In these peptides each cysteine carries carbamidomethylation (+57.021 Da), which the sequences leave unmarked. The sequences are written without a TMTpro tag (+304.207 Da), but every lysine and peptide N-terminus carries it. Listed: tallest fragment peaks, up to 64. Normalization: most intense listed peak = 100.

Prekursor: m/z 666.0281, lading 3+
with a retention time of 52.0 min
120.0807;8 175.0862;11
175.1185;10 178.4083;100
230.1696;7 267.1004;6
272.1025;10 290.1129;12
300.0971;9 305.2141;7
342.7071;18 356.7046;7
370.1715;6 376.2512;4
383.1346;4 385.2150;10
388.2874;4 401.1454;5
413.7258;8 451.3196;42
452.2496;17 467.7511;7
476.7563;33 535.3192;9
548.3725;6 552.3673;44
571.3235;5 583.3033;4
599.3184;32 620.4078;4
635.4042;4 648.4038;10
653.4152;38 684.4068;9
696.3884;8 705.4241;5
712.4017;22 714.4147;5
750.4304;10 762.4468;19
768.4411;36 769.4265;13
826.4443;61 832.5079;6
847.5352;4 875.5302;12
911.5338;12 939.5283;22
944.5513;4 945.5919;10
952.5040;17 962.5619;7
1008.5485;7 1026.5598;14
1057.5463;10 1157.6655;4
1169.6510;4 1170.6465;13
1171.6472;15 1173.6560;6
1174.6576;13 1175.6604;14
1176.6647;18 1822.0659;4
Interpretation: M[Oxidation]FIGGLSW[Oxidation]DTTK
Certainty: fairly high
Chemical formula: C78[13C]14H144N16[15N]4O26S
Calculated monoisotopic mass: 1995.0632 Da
Mass error: -0.4 ppm
Share of listed intensity explained: 60%
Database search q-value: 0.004
Protein match: Heterogeneous nuclear ribonucleoprotein D0 (HNRNPD, Q14103)
Protein positions: 99-110
Taxon: Homo sapiens
Residues whose order the peaks leave open: none
Matched peaks: 120.0807 -> imm. F | 272.1025 -> SW[Oxidation]-H2O internal | 290.1129 -> SW[Oxidation] internal | 305.2141 -> whole tag | 451.3196 -> y1 | 452.2496 -> b1 | 476.7563 -> y5-H2O^2+ | 535.3192 -> b2-CH4SO | 552.3673 -> y2 | 571.3235 -> a2 | 599.3184 -> b2 | 635.4042 -> y3-H2O | 648.4038 -> b3-CH4SO | 653.4152 -> y3 | 684.4068 -> a3 | 705.4241 -> b4-CH4SO | 712.4017 -> b3 | 750.4304 -> y4-H2O | 762.4468 -> b5-CH4SO | 768.4411 -> y4 | 769.4265 -> b4 | 826.4443 -> b5 | 875.5302 -> b6-CH4SO | 911.5338 -> a6 | 939.5283 -> b6 | 952.5040 -> y5-H2O | 962.5619 -> b7-CH4SO | 1008.5485 -> b7-H2O | 1026.5598 -> b7 | 1057.5463 -> y6

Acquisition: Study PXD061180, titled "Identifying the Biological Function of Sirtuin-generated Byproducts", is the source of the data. The specimen is from Homo sapiens. Conditions of this sample: strain: HCT116; material: cell lysate; extract: soluble fraction after 48-58 °C heat gradient; multiplexed treatments: water control, O-acetyl-ADP-ribose, ADP-ribose, nicotinamide, NAD, AMP (1 mM each). Protease for the digest: trypsin. These are HCD spectra acquired on Orbitrap Fusion Lumos.